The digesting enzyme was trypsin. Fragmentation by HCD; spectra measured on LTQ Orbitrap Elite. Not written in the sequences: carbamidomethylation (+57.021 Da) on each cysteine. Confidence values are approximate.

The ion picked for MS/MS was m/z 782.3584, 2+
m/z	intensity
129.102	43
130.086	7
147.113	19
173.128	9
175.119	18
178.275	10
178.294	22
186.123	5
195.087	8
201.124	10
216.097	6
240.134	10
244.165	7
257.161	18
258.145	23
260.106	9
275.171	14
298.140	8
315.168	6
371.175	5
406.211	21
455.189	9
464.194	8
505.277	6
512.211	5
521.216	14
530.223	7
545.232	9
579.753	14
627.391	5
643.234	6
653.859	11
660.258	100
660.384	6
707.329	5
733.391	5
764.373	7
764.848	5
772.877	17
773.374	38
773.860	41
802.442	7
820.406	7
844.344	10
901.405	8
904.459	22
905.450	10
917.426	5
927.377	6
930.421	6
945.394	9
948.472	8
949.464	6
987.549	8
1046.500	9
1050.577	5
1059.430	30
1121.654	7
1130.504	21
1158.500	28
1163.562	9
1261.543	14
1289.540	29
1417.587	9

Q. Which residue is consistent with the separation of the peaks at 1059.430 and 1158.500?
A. The match is valine (V): gap 99.070, residue mass 99.068.

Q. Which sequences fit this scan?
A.
1) RDGSEDPSTNVMQK	near certain, 99%

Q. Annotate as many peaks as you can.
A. 147.11 -> y1, 275.17 -> y2, 406.21 -> y3, 505.28 -> y4, 904.46 -> y8, 545.23 -> b5, 660.26 -> b6, 844.34 -> b8, 945.39 -> b9, 1059.43 -> b10, 530.22 -> b10 2+, 1158.50 -> b11, 579.75 -> b11 2+, 1289.54 -> b12, 1417.59 -> b13, 129.10 -> y1-H2O, 130.09 -> y1-NH3, 257.16 -> y2-H2O, 258.15 -> y2-NH3, 1130.50 -> y10-H2O, 643.23 -> b6-NH3, 927.38 -> b9-H2O, 464.19 -> b9-H2O 2+, 521.22 -> b10-H2O 2+, 1261.54 -> a12, 216.10 -> internal TN, 260.11 -> internal MQ, 315.17 -> internal TNV

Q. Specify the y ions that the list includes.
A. y1, y2, y3, y4 and y8.

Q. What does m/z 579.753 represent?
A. m/z 579.753 represents b11 2+, namely the first 11 residues (RDGSEDPSTNV), charge 2+.

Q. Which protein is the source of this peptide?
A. Nonsense-mediated mRNA decay factor SMG9 (Smg9, Q9DB90), residues 50 to 63.

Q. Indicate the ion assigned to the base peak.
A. The signal at m/z 660.258 is annotated b6: the first 6 residues (RDGSED), charge 1+.